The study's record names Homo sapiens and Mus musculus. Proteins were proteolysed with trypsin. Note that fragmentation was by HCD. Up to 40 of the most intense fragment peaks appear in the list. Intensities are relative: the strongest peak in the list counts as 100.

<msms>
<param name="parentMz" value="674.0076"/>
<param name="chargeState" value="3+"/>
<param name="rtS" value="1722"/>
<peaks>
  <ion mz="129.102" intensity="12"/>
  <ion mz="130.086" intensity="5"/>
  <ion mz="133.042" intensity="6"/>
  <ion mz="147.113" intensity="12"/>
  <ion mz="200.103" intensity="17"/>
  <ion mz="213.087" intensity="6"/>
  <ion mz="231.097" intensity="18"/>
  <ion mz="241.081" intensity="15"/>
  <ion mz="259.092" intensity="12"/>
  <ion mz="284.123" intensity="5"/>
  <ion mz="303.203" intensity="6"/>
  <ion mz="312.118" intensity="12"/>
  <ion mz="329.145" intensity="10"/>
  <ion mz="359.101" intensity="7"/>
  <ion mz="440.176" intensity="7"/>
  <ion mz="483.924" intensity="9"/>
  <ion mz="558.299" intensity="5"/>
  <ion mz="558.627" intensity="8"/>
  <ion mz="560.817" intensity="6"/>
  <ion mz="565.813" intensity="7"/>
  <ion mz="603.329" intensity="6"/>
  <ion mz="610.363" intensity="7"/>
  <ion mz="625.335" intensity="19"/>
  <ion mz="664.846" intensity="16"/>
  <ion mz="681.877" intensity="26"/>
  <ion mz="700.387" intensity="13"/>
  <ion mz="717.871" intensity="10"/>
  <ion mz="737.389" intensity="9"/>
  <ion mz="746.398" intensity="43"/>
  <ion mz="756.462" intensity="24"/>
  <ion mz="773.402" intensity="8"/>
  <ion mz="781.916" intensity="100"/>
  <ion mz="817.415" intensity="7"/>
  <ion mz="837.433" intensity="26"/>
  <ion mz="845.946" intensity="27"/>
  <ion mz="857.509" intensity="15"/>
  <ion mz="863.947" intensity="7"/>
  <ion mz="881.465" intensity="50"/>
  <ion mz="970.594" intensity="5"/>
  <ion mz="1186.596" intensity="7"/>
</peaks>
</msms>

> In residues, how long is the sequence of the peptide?
It contains 16 residues.

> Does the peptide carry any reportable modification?
No, none.

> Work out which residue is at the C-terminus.
Lysine, K.

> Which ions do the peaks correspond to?
  781.916 y_12++
  881.465 y_14++
  746.398 y_11++
  845.946 y_13++
  681.877 y_10++
  837.433 y_13-NH3++
  625.335 y_9++
  231.097 a_2
  200.103 AQ internal
  241.081 b_2-H2O
  259.092 b_2
  147.113 y_1
  129.102 y_1-H2O
  312.118 b_3-H2O
  329.145 EAQ internal
  737.389 y_11-H2O++
  773.402 y_12-NH3++
  440.176 b_4-H2O
  560.817 y_8++
  130.086 y_1-NH3

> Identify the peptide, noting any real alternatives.
EEAQAEIEQYRLQREK
Estimated probability: 99%